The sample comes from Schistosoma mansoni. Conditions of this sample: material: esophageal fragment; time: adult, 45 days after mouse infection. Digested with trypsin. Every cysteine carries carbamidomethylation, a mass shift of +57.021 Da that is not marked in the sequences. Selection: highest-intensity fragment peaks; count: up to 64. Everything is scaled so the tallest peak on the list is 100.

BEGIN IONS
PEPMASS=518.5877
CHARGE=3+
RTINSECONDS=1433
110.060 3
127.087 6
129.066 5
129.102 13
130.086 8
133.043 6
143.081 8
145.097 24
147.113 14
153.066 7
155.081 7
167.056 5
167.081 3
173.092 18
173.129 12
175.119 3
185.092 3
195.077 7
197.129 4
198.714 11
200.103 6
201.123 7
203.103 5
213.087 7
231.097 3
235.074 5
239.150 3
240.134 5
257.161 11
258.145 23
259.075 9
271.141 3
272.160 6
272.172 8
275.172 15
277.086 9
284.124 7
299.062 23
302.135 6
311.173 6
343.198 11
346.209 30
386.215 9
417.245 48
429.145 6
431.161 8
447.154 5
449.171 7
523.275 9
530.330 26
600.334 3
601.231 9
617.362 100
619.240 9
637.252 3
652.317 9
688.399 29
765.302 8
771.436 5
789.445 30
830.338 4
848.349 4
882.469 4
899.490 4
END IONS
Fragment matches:
* 147.113 = y1 +K
* 275.172 = y2 +Q
* 346.209 = y3 +A
* 417.245 = y4 +A
* 530.330 = y5 +L
* 617.362 = y6 +S
* 688.399 = y7 +A
* 789.445 = y8 +T
* 173.092 = b2 +AT
* 302.135 = b3 +E
* 449.171 = b4 +M(+15.99)
* 637.252 = b6 +ST
* 765.302 = b7 +Q
* 129.102 = y1-H2O
* 130.086 = y1-NH3
* 257.161 = y2-H2O
* 258.145 = y2-NH3
* 600.334 = y6-NH3
* 771.436 = y8-H2O
* 899.490 = y9-H2O
* 155.081 = b2-H2O
* 284.124 = b3-H2O
* 431.161 = b4-H2O
* 619.240 = b6-H2O
* 848.349 = b8-H2O
* 145.097 = a2
* 143.081 = AA internal
* 173.129 = SL-CO internal
* 200.103 = AQ internal
* 201.123 = SL internal
* 203.103 = TE-CO internal
* 213.087 = TE-H2O internal
* 231.097 = TE internal
* 235.074 = M(+15.99)S internal
* 259.075 = EM(+15.99)-H2O internal
* 271.141 = AAQ internal
* 272.160 = ASL internal
* 277.086 = EM(+15.99) internal
* 343.198 = ASLA internal
Assignment: ATEM(+15.99)STQTASLAAQK [high, 99%]
PTMs: oxidation on M4
Monoisotopic mass: 1552.7403 Da
Error: +0.6 ppm
Bonds covered: 12 of 14
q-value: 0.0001